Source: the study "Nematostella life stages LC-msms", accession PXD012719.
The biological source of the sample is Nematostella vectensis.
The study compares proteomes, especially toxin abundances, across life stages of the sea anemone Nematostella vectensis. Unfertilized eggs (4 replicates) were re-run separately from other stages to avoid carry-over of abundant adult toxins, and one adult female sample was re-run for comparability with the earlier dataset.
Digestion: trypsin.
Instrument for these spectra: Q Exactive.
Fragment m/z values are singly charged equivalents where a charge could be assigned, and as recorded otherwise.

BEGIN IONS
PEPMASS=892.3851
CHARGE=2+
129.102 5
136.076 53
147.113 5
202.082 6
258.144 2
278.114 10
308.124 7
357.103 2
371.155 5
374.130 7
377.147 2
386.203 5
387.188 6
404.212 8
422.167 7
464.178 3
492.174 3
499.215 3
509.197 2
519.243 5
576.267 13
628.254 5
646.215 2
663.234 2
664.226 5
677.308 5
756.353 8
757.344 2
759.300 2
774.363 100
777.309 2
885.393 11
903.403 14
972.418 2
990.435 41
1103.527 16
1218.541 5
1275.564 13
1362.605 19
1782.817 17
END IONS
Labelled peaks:
- y(1) +K, 147.11
- y(3) +QE, 404.21
- y(4) +D, 519.24
- y(5) +G, 576.27
- y(6) +T, 677.31
- y(7) +P, 774.36
- y(8) +E, 903.40
- y(9) +S, 990.44
- y(10) +L, 1103.53
- y(11) +D, 1218.54
- y(12) +G, 1275.56
- y(13) +S, 1362.61
- b(3) +SGY, 308.12
- b(4) +N, 422.17
- b(5) +S, 509.20
- y(1)-18, 129.10
- y(2)-18, 258.14
- y(3)-18, 386.20
- y(3)-17, 387.19
- y(7)-18, 756.35
- y(7)-17, 757.34
- y(8)-18, 885.39
- y(9)-18, 972.42
- b(5)-17, 492.17
- b(7)-18, 663.23
- b(7)-17, 664.23
- b(8)-17, 777.31
- internal NS, 202.08
- internal YN, 278.11
- internal PTGD, 371.16
- internal NSGD, 374.13
- internal PTGDQ, 499.22
- internal PTGDQE, 628.25
- immonium Y, 136.08
Top candidate: SGYNSGDLSEPTGDQEK [0.99]
Elemental formula: C72H110N20O33
Calculated monoisotopic mass: 1782.7544 Da
Matched intensity: 93%
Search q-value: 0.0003
Protein: Reticulocalbin-3 (NEMVEDRAFT_v1g248118, A7SYN5)
Residues: 185-201
Observed mass: 1782.756 Da